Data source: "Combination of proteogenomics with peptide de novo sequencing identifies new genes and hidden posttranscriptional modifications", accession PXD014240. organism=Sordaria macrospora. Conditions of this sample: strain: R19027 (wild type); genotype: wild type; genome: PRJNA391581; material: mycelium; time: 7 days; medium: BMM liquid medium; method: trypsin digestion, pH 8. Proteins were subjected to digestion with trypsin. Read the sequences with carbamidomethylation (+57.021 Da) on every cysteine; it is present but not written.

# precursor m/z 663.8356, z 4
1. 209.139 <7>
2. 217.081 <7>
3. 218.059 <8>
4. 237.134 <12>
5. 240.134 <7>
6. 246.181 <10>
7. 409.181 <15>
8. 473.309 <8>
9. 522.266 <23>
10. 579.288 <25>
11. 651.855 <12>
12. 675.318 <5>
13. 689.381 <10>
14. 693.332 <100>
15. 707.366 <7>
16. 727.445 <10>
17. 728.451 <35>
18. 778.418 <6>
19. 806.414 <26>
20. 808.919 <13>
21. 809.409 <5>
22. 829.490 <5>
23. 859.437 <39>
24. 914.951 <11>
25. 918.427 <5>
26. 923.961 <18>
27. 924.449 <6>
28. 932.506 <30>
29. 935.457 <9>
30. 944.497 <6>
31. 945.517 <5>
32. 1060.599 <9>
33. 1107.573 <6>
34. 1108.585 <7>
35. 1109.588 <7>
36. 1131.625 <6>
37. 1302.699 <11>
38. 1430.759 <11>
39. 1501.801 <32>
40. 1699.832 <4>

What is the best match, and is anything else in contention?
HVGDLGNLETDAQGNAKGSVTDNLVK
Reliability: very high, 99%
Competing matches: none

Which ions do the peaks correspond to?
b7 (693.332) | y17 2+ (859.437) | y15 (1501.801) | y9 (932.506) | b8 (806.414) | b6 (579.288) | b5 (522.266) | y18 2+ (923.961) | b4 (409.181) | y16 2+ (808.919) | b2 (237.134) | y13 2+ (651.855) | y13 (1302.699) | y14 (1430.759) | y18-H2O 2+ (914.951) | y6 (689.381) | y2 (246.181) | y10 (1060.599) | b9 (935.457) | y4 (473.309) | a2 (209.139) | int(TD) (217.081) | y14-NH3 2+ (707.366) | a8 (778.418) | b9-NH3 (918.427) | b7-H2O (675.318)

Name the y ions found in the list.
y2, y4, y6, y9, y10, y13, y14, y15, y16, y17 and y18.

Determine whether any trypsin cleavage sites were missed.
1 (after K17).